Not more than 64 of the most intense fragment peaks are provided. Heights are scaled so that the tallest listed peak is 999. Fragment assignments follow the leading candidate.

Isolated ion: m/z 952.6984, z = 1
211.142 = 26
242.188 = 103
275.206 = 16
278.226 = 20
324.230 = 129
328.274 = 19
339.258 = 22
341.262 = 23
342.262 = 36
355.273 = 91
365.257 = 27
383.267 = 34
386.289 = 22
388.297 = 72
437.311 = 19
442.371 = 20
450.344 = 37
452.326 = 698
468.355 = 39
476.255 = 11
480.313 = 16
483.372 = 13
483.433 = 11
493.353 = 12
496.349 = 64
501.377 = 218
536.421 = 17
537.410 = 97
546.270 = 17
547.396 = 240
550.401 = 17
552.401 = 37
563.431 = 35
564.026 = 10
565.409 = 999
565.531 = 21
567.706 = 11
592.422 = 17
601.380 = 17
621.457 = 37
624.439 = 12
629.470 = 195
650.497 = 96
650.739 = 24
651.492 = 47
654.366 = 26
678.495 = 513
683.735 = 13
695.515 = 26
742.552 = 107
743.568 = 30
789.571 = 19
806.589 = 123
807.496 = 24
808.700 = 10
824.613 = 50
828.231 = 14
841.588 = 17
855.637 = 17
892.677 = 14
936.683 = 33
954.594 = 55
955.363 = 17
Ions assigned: 565.409 [b5]; 452.326 [b4]; 678.495 [b6]; 547.396 [b5-H2O]; 501.377 [y4]; 629.470 [y5]; 324.230 [b3]; 806.589 [b7]; 742.552 [y6]; 242.188 [int(LK)]; 537.410 [a5]; 650.497 [a6]; 355.273 [int(LLK)]; 388.297 [y3]; 651.492 [a6 isotope]; 468.355 [int(LLKI)]; 743.568 [y6 isotope]; 211.142 [b2]; 789.571 [b7-NH3]; 855.637 [y7]; 275.206 [y2]; 483.372 [y4-H2O]
Assignment: PLLKIIKK
Reliability: 99%
Alternative assignments: nothing close
Error: +7.0 ppm
Share of listed intensity explained: 80%
Bond coverage: 7 of 7
Measured neutral mass: 951.691 Da
Stretches of unproven order: none

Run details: Material from Homo sapiens was analysed. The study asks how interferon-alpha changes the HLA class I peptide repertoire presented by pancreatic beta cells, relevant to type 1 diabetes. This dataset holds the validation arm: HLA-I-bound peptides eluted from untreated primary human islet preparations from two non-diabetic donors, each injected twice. Conditions of this sample: material: pancreatic islets; clinical group: non-diabetic donor; treatment: none (untreated); extract: HLA class I-bound peptides (W6/32 immunoprecipitation). The peptides were measured without protease digestion. The experiment used timsTOF SCP as its mass spectrometer.